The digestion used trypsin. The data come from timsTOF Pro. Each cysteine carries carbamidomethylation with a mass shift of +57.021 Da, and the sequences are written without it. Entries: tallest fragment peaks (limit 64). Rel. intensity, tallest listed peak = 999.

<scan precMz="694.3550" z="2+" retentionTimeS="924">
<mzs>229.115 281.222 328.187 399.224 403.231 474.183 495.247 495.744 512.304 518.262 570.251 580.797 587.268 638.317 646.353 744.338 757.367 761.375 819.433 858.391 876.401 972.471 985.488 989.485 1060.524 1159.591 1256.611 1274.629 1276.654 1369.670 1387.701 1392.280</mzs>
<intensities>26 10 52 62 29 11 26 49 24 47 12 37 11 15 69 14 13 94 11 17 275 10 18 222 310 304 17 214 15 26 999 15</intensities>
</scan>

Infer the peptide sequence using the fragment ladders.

Given a precursor m/z of 694.3550 and a charge of 2+, the neutral mass equals 1386.695 Da.

y ladder, read from the C-terminal end, beginning with water plus a proton (19.018):
y 403.231: +384.213 = unidentified residues
y 518.262: +115.031 = D
y 646.353: +128.091 = K
y 761.375: +115.022 = D
y 876.401: +115.026 = D
y 989.485: +113.084 = L/I
y 1060.524: +71.039 = A
y 1159.591: +99.067 = V
y 1274.629: +115.038 = D
Step from the last y ion to MH+: 113.07 = L/I

b ladder (N-terminus first), start = proton (1.007):
b2 229.115: +228.108 = a gap consistent with D + L/I, or E + V, or M + P
b3 328.187: +99.072 = V
b4 399.224: +71.037 = A
b5 512.304: +113.080 = L/I
b 985.488: +473.184 = unidentified residues
(MH+ - H2O) less the final b ion: 384.20 = unidentified residues

So far the sequence reads LDVALDDKD<384.213>, with masses in place of the unread parts. Mass does not tell L from I, so L stands for either.

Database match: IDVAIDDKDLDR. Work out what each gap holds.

Gap 384.213 -> LDR (384.212)
The whole peptide comes to 1386.699 Da, against 1386.695 measured.

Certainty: confident, 99%
Peak annotations:
ion	m/z
b2	229.115
b3	328.187
b4	399.224
y3	403.231
internal-DDKD	474.183
y8++	495.247
b5	512.304
y4	518.262
y5	646.353
y6-NH3	744.338
y6	761.375
y7-H2O	858.391
y7	876.401
y8-NH3	972.471
b9	985.488
y8	989.485
y9	1060.524
y10	1159.591
y11-H2O	1256.611
y11	1274.629
p	1387.701